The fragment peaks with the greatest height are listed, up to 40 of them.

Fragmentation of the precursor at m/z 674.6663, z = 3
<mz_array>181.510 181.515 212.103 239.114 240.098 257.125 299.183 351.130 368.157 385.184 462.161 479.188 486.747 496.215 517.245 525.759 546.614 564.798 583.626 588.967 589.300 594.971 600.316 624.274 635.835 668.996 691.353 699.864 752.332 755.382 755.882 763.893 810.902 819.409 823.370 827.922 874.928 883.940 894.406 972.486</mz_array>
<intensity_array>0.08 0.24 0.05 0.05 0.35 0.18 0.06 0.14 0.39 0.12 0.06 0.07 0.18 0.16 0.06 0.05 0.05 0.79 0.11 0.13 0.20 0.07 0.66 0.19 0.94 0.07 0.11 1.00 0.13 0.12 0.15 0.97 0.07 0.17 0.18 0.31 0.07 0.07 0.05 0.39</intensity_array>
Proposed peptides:
* (pyro)-QQQQQQAARPQTSQQGAR - 0.90
Molecular formula: C80H132N32O30; Calculated mass: 2020.9787 Da; Bonds covered: 8 of 17; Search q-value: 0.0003; Observed mass: 2020.977 Da; Residues whose order the peaks leave open: Q1-Q2, P10-R18
Peak assignments:
y13(2+): 699.864
y14(2+): 763.893
y12(2+): 635.835
y10(2+): 564.798
y11(2+): 600.316
b3: 368.157
y9: 972.486
b2: 240.098
y15(2+): 827.922
b5: 624.274
internal-QQ: 257.125
b7: 823.370
y9(2+): 486.747
y15-NH3(2+): 819.409
b4: 496.215
y14-NH3(2+) M+1: 755.882
b3-NH3: 351.130
b6: 752.332
y14-NH3(2+): 755.382
internal-QQQ: 385.184
y13-NH3(2+): 691.353
b4-NH3: 479.188
y16(3+): 594.971
parent-NH3(3+): 668.996
b9-NH3(2+): 517.245
internal-AAR: 299.183
b9(2+): 525.759
b8: 894.406
a2: 212.103

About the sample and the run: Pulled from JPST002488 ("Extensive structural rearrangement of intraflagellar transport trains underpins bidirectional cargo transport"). The biological source of the sample is Chlamydomonas reinhardtii. Sample conditions: strain: CC-4422 (dhc1b-3, mt+); genotype: dhc1b-3 temperature-sensitive dynein-2 heavy chain mutant; material: cilia; treatment: 34 °C for 10 hours, in situ DSSO cross-linking; medium: Tris-acetate-phosphate (TAP); extract: DSSO cross-linked peptides, size exclusion chromatography fraction; fraction: SEC B12. The peptides result from digestion with trypsin. The mass spectrometer was Orbitrap Eclipse.